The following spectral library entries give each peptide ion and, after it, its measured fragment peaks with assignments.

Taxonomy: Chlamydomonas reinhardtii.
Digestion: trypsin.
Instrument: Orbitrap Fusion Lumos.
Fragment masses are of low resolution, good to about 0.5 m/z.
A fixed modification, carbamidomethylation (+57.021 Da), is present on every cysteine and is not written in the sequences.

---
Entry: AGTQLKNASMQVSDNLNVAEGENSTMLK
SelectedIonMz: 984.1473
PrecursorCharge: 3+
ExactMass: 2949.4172
peak_list:
- [228.12, 11]
- [233.14, 13]
- [260.07, 20, "y2"]
- [316.08, 14]
- [412.29, 13]
- [426.24, 17]
- [430.18, 24]
- [443.29, 14, "a5"]
- [444.20, 12]
- [471.22, 21, "b5"]
- [484.35, 11]
- [496.10, 12]
- [510.17, 15]
- [513.73, 13]
- [529.20, 11]
- [544.27, 17]
- [557.24, 14]
- [557.64, 11]
- [561.29, 14, "y5-H2O"]
- [566.45, 14]
- [579.31, 18, "y5"]
- [582.59, 13]
- [585.17, 14]
- [593.01, 11]
- [599.36, 16, "b6"]
- [623.19, 14]
- [660.61, 13]
- [672.33, 12]
- [678.48, 16]
- [679.43, 12]
- [693.30, 19, "y6"]
- [705.25, 12]
- [726.34, 16]
- [743.47, 15]
- [764.49, 14, "b15-H2O(2+)"]
- [766.57, 13]
- [773.34, 12, "b15(2+)"]
- [784.47, 19, "b8"]
- [790.53, 12]
- [793.96, 11]
- [821.44, 18]
- [828.45, 11]
- [838.54, 11]
- [843.35, 11]
- [853.44, 34, "b9-H2O"]
- [871.45, 23, "b9"]
- [872.65, 17]
- [873.31, 15]
- [879.47, 38, "y8"]
- [880.57, 20, "y8 isotope"]
- [899.25, 11]
- [901.10, 15]
- [975.41, 12]
- [991.40, 13, "y9-NH3"]
- [1002.57, 24, "b10"]
- [1008.52, 32, "y9"]
- [1079.53, 100, "y10"]
- [1080.55, 56, "y10 isotope"]
- [1112.55, 11, "b11-H2O"]
- [1131.56, 15]
- [1178.40, 21]
- [1179.60, 17]
- [1292.62, 42, "y12"]
- [1293.89, 23]
Chance of being right: 0.99